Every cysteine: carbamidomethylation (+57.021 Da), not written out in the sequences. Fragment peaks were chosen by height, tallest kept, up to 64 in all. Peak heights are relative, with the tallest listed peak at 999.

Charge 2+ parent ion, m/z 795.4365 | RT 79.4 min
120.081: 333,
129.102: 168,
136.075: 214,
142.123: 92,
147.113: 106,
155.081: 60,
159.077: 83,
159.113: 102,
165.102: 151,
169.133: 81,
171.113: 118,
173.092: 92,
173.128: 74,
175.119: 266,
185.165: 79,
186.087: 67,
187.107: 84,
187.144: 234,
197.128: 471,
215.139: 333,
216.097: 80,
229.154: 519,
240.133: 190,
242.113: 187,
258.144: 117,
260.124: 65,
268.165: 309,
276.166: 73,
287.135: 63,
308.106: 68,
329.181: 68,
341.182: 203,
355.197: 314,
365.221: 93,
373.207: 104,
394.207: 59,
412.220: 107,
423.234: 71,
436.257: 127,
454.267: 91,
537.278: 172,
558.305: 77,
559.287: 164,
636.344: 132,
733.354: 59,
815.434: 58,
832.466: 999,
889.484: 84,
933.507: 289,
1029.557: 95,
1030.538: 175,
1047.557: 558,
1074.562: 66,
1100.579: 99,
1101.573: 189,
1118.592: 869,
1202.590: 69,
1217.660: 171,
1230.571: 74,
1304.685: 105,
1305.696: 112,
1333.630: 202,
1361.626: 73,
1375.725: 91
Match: LTASVANTPVVNFTR
Probability: 99%
PTMs: none | Elemental formula: C70H116N20O22 | Monoisotopic mass: 1588.8573 Da | Cleavages seen: 12 of 14 | Order not fixed by the main ion series: L1-T2, P9-V10
Explained peaks: 175.12 y1, 276.17 y2, 423.23 y3, 537.28 y4, 636.34 y5, 832.47 y7, 933.51 y8, 1047.56 y9, 1118.59 y10, 1217.66 y11, 1304.69 y12, 1375.73 y13, 215.14 b2, 373.21 b4, 815.43 y7-NH3, 1029.56 y9-H2O, 1030.54 y9-NH3, 1100.58 y10-H2O, 1101.57 y10-NH3, 197.13 b2-H2O, 268.17 b3-H2O, 355.20 b4-H2O, 454.27 b5-H2O, 187.14 a2, 155.08 TA-H2O internal, 159.08 AS internal, 159.11 SV-CO internal, 171.11 VA internal, 173.09 TA internal, 186.09 AN internal, 187.11 SV internal, 216.10 NT internal, 240.13 ASV-H2O internal, 242.11 TAS-H2O internal, 258.14 ASV internal, 260.12 TAS internal, 287.14 ANT internal, 329.18 ASVA internal, 412.22 NTPV internal, 120.08 imm. F, 1305.70 y12 iso1

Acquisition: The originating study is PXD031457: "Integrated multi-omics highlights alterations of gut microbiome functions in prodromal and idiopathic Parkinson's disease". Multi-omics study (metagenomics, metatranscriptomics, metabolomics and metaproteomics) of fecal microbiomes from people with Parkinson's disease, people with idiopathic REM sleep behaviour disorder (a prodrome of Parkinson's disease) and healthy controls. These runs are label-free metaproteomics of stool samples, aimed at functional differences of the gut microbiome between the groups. Experimental condition: organism: human gut metagenome; material: feces. Digestion was done with trypsin. The mass spectrometer was Q Exactive HF.